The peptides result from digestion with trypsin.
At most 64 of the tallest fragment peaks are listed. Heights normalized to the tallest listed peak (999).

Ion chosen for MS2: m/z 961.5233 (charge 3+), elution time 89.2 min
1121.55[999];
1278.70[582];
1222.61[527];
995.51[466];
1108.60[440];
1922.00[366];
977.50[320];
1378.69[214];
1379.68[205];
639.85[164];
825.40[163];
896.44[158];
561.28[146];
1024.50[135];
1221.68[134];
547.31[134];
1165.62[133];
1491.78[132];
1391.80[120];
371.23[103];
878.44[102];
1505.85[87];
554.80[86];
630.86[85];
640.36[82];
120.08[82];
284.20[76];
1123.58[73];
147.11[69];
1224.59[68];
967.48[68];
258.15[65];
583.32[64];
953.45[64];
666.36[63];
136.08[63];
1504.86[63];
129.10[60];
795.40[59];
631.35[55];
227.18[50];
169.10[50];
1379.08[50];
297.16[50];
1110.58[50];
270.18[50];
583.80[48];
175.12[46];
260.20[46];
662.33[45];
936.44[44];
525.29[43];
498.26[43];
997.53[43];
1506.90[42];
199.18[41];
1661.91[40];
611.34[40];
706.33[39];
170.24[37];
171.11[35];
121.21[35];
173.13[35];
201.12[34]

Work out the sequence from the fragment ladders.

Precursor m/z = 961.5233, charge = 3+, neutral mass = 2881.548 Da.

For the y series, read from the C-terminus and start from water plus a proton (19.018):
y1 147.11: +128.09 = K
y2 260.20: +113.09 = L/I
y? 547.31: +287.11 = a gap that could be T + W
y? 662.33: +115.02 = D
y? 825.40: +163.07 = Y
y? 953.45: +128.05 = Q
y? 1024.50: +71.05 = A
y? 1121.55: +97.05 = P
y? 1222.61: +101.06 = T
y? 1378.69: +156.08 = a gap that could be G + V
y? 1491.78: +113.09 = L/I
Between the last y ion and the whole peptide (MH+): 1390.78 = an unresolved gap

We read the b series from the N-terminus, starting from a proton (1.007):
b? 666.36: +665.35 = an unresolved gap
b? 795.40: +129.04 = E
b? 896.44: +101.04 = T
b? 995.51: +99.07 = V
b? 1108.60: +113.09 = L/I
b? 1221.68: +113.08 = L/I
b? 1278.70: +57.02 = G
b? 1391.80: +113.10 = L/I

What the steps support is <gap 665.35>ETVLLGLL<gap 156.08>TPAQYD<gap 287.11>LK; they leave the rest open. Any L could be I.

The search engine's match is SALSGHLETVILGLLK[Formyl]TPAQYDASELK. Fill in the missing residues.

665.35 Da is SALSGHL, whose residues add up to 665.350.
156.08 Da is K[Formyl], whose residues add up to 156.090.
287.11 Da is ASE, whose residues add up to 287.112.
Calculated mass 2881.544 Da; observed 2881.548 Da.

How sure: probable
Annotated peaks: {"y(1)-H2O": 129.10, "imm Y": 136.08, "y(1)": 147.11, "int(PA)": 169.10, "int(LG)": 171.11, "int(LS-CO)": 173.13, "int(IL-CO)": 199.18, "int(LS)": 201.12, "int(IL)": 227.18, "int(K[Formyl]T)": 258.15, "y(2)": 260.20, "int(LK[Formyl])": 270.18, "int(ILG)": 284.20, "int(PAQ)": 297.16, "y(3)-H2O": 371.23, "b(10) 2+": 498.26, "y(5)": 547.31, "b(11) 2+": 554.80, "y(10) 2+": 561.28, "b(12) 2+": 611.34, "b(13)-H2O 2+": 630.86, "b(13) 2+": 639.85, "y(6)": 662.33, "b(7)": 666.36, "b(8)": 795.40, "y(7)": 825.40, "b(9)-H2O": 878.44, "b(9)": 896.44, "y(8)-NH3": 936.44, "y(8)": 953.45, "b(10)-H2O": 977.50, "b(10)": 995.51, "y(9)": 1024.50, "b(11)": 1108.60, "y(10)": 1121.55, "y(21) 2+": 1165.62, "b(12)": 1221.68, "y(11)": 1222.61, "b(13)": 1278.70, "y(12)": 1378.69, "b(14)": 1391.80, "y(13)": 1491.78, "b(15)": 1504.86, "y(15)": 1661.91}